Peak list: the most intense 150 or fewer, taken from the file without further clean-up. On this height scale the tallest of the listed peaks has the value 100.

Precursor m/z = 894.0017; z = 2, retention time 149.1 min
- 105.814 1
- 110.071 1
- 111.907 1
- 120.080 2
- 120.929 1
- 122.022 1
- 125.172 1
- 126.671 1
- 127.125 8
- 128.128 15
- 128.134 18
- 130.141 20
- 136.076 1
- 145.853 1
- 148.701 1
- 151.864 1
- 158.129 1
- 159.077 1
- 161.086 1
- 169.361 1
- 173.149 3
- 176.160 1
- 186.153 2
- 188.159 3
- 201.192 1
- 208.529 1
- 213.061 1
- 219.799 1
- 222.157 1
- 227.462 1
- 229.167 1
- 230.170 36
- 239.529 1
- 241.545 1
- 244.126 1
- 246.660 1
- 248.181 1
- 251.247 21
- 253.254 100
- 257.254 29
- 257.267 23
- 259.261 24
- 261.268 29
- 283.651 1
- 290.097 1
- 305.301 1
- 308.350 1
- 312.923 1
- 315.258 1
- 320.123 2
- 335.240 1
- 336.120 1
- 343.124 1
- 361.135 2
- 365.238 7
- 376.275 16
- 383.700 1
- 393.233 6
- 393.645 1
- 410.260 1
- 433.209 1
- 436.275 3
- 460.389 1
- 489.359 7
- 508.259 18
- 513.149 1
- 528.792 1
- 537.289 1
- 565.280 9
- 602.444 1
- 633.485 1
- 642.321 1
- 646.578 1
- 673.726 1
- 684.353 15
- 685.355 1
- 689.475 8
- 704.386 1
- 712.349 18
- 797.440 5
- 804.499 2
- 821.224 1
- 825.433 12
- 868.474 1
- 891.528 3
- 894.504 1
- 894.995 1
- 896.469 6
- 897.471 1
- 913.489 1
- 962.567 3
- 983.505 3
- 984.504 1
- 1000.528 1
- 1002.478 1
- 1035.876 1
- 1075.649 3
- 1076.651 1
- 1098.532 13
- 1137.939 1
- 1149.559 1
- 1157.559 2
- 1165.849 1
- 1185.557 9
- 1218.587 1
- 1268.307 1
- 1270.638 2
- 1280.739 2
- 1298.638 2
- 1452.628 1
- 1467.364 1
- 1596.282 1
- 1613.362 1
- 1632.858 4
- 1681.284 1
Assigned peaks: 376.28 = y1, 489.36 = y2, 602.44 = y3, 689.48 = y4, 804.50 = y5, 891.53 = y6, 962.57 = y7, 1075.65 = y8, 393.23 = b1, 508.26 = b2, 565.28 = b3, 712.35 = b4, 825.43 = b5, 896.47 = b6, 983.51 = b7, 1098.53 = b8, 1185.56 = b9, 1298.64 = b10, 365.24 = a1, 537.29 = a3, 684.35 = a4, 797.44 = a5, 868.47 = a6, 1157.56 = a9, 290.10 = internal-SDS, 320.12 = internal-DGF, 361.14 = internal-ASDS, 433.21 = internal-DGFL, 120.08 = immonium F, 136.08 = immonium Y, 230.17 = intact tag, 127.13 = tag reporter, 128.13 = tag reporter, 128.13 = tag reporter, 130.14 = tag reporter, 685.36 = a4 M+1, 897.47 = b6 M+1, 984.50 = b7 M+1, 1076.65 = y8 M+1
Best match: (+229.16)-YDGFLASDSIIK(+229.16) [99%]
PTMs: a TMT 6/10/11-plex tag on the N-terminus and a TMT 6/10/11-plex tag on K12
Calculated monoisotopic mass: 1785.9918 Da
Matched intensity: 48%
Backbone bonds with an ion: 11 of 11
Precursor neutral mass: 1785.989 Da
Order not fixed by the main ion series: none

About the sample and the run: In terms of species, the sample is from Mytilus galloprovincialis. Conditions of this sample: material: oocytes; multiplexed conditions: seawater control, DMSO 1.5 M, ethylene glycol 1.5 M, each cryoprotectant with flash freezing or monitored slow freezing; fraction: 5. The digest was prepared with trypsin. Mass spectrometer: LTQ Orbitrap Elite.